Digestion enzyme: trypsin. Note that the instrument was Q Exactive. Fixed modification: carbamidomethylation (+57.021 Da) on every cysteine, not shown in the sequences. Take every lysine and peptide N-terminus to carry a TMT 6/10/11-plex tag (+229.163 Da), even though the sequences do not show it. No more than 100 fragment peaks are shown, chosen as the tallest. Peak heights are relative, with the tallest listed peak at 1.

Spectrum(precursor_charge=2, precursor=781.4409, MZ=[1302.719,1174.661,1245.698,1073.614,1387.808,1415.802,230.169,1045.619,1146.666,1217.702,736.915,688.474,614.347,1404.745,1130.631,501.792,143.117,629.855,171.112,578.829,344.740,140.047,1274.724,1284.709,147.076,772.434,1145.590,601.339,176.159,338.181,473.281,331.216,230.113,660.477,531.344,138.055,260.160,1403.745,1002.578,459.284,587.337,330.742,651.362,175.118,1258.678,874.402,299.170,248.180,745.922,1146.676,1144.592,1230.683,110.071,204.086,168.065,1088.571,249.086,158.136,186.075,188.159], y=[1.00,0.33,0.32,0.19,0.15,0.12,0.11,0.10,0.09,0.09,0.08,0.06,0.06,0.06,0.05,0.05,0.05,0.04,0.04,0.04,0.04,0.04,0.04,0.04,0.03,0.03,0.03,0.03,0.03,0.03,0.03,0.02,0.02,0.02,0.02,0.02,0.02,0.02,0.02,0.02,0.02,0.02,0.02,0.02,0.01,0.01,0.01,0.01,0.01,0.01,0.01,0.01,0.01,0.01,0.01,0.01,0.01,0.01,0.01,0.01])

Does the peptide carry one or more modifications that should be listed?
None.

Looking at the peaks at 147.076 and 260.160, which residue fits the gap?
Gap: 113.084 | Match: leucine or isoleucine (L/I) | Residue mass: 113.084

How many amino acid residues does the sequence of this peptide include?
Number of residues: 12.

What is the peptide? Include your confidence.
TKPCGATAGIGA
Est. probability: 99%

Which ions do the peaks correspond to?
1302.719  b9
1174.661  b7
1245.698  b8
1073.614  b6
1387.808  a10
1415.802  b10
230.169  cleaved tag
1045.619  a6
1146.666  a7
1217.702  a8
736.915  b11 2+
688.474  b2
614.347  b8-H2O 2+
143.117  int(GI-CO)
171.112  int(GI)
578.829  b7-H2O 2+
1274.724  a9
1284.709  b9-H2O
147.076  y2
772.434  prec-H2O 2+
331.216  b1
230.113  int(GAT)
660.477  a2
260.160  y3
1002.578  b5
874.402  y10
299.170  y4-H2O

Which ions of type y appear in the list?
y2, y3 and y10.

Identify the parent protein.
Dystroglycan 1 (NEMVEDRAFT_v1g244701, A7SEJ5), residues 1635 to 1646.

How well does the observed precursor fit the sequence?
Taking 781.4423 as the calculated m/z, the error equals -1.7 ppm.

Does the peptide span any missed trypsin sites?
There are none.